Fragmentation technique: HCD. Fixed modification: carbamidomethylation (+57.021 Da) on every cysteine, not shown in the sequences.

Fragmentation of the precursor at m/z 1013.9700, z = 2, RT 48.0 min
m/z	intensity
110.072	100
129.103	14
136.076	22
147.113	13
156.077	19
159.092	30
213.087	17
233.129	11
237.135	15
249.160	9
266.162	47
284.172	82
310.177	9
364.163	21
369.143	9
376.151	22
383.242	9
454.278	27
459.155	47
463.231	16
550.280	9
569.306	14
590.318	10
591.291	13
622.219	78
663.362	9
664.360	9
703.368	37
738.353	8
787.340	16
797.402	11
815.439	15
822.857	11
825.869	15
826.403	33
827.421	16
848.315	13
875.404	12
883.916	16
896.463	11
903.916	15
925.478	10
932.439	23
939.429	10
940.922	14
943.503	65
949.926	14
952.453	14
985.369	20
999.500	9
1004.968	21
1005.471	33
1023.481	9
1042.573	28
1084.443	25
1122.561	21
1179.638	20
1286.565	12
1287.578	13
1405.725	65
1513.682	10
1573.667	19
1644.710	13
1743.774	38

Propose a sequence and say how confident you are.
YPDMDPEHVGAFVDAVHK
Estimated confidence: 99%
Other possibilities: none close

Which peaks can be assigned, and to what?
* 110.072 = imm H
* 129.103 = y1-H2O
* 136.076 = imm Y
* 147.113 = y1
* 213.087 = internal-PD
* 233.129 = a2
* 237.135 = internal-HV
* 266.162 = y2-H2O
* 284.172 = y2
* 364.163 = internal-PEH
* 376.151 = b3
* 383.242 = y3
* 454.278 = y4
* 459.155 = internal-PDMD
* 463.231 = internal-PEHV
* 569.306 = y5
* 590.318 = y11++
* 591.291 = internal-PEHVGA
* 622.219 = b5
* 703.368 = y13++
* 787.340 = b14++
* 815.439 = y7
* 822.857 = b15++
* 826.403 = y15++
* 848.315 = b7
* 875.404 = y16-NH3++
* 883.916 = y16++
* 932.439 = y17++
* 940.922 = b17++
* 943.503 = y9
* 985.369 = b8
* 1004.968 = precursor-H2O++
* 1005.471 = precursor-H2O++ M+1
* 1042.573 = y10
* 1084.443 = b9
* 1179.638 = y11
* 1405.725 = y13
* 1573.667 = b14
* 1644.710 = b15
* 1743.774 = b16